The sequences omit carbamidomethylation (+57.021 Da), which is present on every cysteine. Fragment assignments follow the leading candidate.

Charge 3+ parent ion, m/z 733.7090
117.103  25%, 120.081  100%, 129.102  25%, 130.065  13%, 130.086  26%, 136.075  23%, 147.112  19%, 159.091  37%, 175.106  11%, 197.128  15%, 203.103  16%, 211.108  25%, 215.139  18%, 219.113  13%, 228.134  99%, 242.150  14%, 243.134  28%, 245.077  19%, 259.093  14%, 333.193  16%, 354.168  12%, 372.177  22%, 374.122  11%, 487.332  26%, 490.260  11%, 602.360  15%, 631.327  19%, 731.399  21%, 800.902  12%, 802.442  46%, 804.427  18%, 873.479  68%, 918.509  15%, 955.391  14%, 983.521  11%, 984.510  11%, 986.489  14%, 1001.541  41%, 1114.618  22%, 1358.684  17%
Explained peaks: {"487.332": "y4+", "602.360": "y5+", "731.399": "y6+", "802.442": "y7+", "873.479": "y8+", "1001.541": "y9+", "1114.618": "y10+", "1358.684": "y12+", "800.902": "y14++", "986.489": "y17++", "228.134": "b2+", "983.521": "y9-H2O+", "984.510": "y9-NH3+", "211.108": "b2-NH3+", "215.139": "internal-IE-CO", "242.150": "internal-QI", "243.134": "internal-IE", "245.077": "internal-ED", "259.093": "internal-EE", "354.168": "internal-IEE-H2O", "372.177": "internal-IEE"}
Leading candidate: VQIEELEDELQAAEDAKLR
Reliability: 99%
Precursor error: -0.7 ppm
From protein: Myosin motor domain-containing protein (DPMN_026642, A0A9D4RDQ0)
Location: 1439-1457
Order taken from the database: V1-Q2, I3-E5, L6-E7, D8-E9, A16-R19

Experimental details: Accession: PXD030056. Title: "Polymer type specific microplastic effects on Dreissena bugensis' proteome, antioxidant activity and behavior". The biological material was derived from Dreissena rostriformis bugensis. Sample details: material: digestive gland. The proteins underwent trypsin digestion. Spectra from Q Exactive HF-X.